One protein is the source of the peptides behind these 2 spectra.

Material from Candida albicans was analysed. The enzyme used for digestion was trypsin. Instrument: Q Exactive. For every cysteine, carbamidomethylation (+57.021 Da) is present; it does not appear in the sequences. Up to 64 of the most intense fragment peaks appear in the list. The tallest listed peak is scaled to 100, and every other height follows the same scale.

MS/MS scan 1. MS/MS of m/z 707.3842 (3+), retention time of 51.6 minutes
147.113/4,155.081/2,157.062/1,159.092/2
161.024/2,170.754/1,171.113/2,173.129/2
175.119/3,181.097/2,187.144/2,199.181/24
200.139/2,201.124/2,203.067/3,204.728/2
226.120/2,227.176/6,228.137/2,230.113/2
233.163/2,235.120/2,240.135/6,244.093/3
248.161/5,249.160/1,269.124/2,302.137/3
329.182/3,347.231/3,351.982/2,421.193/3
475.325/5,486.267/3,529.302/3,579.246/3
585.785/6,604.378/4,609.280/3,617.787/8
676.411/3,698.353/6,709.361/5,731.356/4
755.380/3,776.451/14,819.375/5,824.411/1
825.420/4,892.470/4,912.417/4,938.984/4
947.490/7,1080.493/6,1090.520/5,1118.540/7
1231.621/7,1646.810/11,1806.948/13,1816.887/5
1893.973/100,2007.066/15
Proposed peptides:
1) LLSIERPDCFITAEKVTK [99%]
Identified fragments:
  147.113 y1 +K
  248.161 y2 +T
  347.231 y3 +V
  475.325 y4 +K
  776.451 y7 +TAE
  1806.948 y15
  1893.973 y16 +S
  947.490 y16^2
  2007.066 y17 +L
  227.176 b2 +LL
  1231.621 b10
  938.984 y16-17^2
  199.181 a2
  173.129 int. LS-28
  201.124 int. LS
  302.137 int. TAE
  329.182 int. AEK
  421.193 int. CFI
  486.267 int. SIER

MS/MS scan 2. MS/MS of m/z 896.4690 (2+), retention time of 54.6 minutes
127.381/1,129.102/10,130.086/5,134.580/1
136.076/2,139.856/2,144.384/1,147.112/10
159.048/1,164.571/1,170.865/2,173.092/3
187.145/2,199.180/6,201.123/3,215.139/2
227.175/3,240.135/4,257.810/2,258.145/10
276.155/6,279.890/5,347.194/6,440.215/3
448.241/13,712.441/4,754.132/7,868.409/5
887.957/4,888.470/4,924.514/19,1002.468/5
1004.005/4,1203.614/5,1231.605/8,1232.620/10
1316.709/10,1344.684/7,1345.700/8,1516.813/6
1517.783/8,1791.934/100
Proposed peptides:
1) LLSIERPDCFITAEK [99%]
Identified fragments:
  147.112 y1 +K
  276.155 y2 +E
  347.194 y3 +A
  448.241 y4 +T
  868.409 y7 +CFI
  227.175 b2 +LL
  712.441 b6
  924.514 b8 +PD
  1231.605 b10 +CF
  1344.684 b11 +I
  1516.813 b13 +TA
  129.102 y1-18
  130.086 y1-17
  258.145 y2-18
  199.180 a2
  1203.614 a10
  1316.709 a11
  887.957 prec-17^2
  1791.934 prec

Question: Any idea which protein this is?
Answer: Glycerol-1-phosphatase (RHR2, Q5A7M9).

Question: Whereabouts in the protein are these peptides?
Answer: LLSIERPDCFITAEK (135-149), LLSIERPDCFITAEKVTK (135-152).

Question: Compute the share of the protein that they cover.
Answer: 18 of 254 residues covered (7%).